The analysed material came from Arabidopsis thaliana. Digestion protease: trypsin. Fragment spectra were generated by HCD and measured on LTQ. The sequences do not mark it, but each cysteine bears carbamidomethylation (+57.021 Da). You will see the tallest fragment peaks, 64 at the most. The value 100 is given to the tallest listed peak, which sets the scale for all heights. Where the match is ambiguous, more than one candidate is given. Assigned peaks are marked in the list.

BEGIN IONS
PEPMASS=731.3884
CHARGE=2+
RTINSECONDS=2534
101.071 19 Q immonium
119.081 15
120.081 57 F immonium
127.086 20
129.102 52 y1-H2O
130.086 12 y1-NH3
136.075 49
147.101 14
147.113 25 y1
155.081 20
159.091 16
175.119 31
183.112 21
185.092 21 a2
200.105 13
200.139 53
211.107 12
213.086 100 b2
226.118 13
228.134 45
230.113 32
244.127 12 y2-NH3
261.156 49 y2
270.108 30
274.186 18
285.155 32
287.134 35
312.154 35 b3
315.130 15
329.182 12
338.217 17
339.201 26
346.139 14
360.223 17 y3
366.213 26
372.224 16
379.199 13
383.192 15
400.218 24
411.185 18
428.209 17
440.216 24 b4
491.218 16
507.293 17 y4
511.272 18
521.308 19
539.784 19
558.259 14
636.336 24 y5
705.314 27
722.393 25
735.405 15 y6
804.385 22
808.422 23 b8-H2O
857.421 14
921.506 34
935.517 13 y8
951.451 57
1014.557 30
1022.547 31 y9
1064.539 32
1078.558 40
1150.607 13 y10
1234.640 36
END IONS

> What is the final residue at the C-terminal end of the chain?
Residue: lysine (K).

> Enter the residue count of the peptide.
It has 13 residues.

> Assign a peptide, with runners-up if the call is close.
1. PDVQSTVVEFVNK, 90%

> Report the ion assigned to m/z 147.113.
The identity of the m/z 147.113 peak is y1: the last residue (K), charge 1+.

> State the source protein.
(thale cress) hypothetical protein (AT9943_LOCUS10370, A0A7G2EKQ1), residues 2 to 14; number of other genes with the same peptide: 3.

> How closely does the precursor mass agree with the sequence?
theoretical_mz=731.3828; error=+7.6 ppm.

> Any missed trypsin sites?
The peptide contains none.